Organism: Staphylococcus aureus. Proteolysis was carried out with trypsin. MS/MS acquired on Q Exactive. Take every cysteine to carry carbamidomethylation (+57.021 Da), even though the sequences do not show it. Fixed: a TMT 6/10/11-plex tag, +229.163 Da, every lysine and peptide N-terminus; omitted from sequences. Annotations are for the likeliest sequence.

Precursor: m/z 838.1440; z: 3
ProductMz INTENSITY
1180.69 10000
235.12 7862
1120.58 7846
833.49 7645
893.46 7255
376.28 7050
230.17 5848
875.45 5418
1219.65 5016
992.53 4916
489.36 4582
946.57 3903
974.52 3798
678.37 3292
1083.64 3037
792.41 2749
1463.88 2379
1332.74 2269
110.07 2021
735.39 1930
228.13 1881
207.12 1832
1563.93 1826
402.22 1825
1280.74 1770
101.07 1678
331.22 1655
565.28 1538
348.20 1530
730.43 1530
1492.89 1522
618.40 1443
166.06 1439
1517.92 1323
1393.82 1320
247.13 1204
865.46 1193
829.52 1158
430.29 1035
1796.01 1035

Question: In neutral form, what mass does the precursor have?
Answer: 2511.410 Da, obtained as 3 × (m/z − 1.00728).

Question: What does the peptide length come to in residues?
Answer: Peptide length = 19 residues.

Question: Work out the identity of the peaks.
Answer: 376.28 -> y1+ +K; 489.36 -> y2+ +I; 618.40 -> y3+ +E; 833.49 -> y5+ +TN; 946.57 -> y6+ +I; 1083.64 -> y7+ +H; 1180.69 -> y8+ +P; 402.22 -> b2+ +GD; 565.28 -> b3+ +Y; 678.37 -> b4+ +L; 735.39 -> b5+ +G; 792.41 -> b6+ +G; 893.46 -> b7+ +T; 992.53 -> b8+ +V; 1120.58 -> b9+ +Q; 1219.65 -> b10+ +V; 1332.74 -> b11+ +I; 875.45 -> b7-H2O+; 974.52 -> b8-H2O+; 865.46 -> a7+; 207.12 -> int(PH-CO); 228.13 -> int(VQ); 235.12 -> int(PH); 348.20 -> int(IPH); 101.07 -> imm Q; 110.07 -> imm H; 230.17 -> whole tag

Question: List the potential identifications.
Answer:
1. GDYLGGTVQVIPHITNEIK - 99%